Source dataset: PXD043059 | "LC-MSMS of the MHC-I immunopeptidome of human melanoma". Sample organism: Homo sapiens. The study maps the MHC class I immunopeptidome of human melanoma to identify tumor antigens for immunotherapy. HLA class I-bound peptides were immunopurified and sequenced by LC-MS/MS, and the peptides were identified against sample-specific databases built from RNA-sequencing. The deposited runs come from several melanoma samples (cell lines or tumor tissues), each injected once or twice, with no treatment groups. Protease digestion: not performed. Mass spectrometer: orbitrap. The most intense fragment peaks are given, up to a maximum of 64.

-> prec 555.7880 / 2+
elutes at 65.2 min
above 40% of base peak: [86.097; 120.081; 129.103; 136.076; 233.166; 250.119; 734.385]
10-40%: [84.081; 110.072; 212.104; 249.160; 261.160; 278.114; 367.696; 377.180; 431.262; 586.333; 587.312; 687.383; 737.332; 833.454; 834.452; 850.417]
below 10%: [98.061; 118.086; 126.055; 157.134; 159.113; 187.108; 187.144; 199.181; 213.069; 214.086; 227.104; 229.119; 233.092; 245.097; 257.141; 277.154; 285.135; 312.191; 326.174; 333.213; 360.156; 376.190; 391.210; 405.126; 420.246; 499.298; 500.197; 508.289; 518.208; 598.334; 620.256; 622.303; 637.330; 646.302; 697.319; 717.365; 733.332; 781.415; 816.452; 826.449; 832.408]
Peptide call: FLLDSDSKSV, 99%
PTMs: none | Molecular formula: C49H79N11O18 | Calculated mass: 1109.5605 Da | Precursor mass error: +0.9 ppm | Matched intensity: 36% | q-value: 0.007 | From protein: DNA-binding protein RFX7 (RFX7, Q2KHR2) | Residues: 765-774 | Species: Homo sapiens | Observed mass: 1109.561 Da
Assignments: imm. K-NH3 (84.081); imm. L/I (86.097); y1 (118.086); imm. F (120.081); y2-H2O (187.108); a2 (233.166); b2 (261.160); y3 (333.213); int DSDS (405.126); y4 (420.246); y6 (622.303); y7 (737.332); y8-H2O (832.408); y8 (850.417)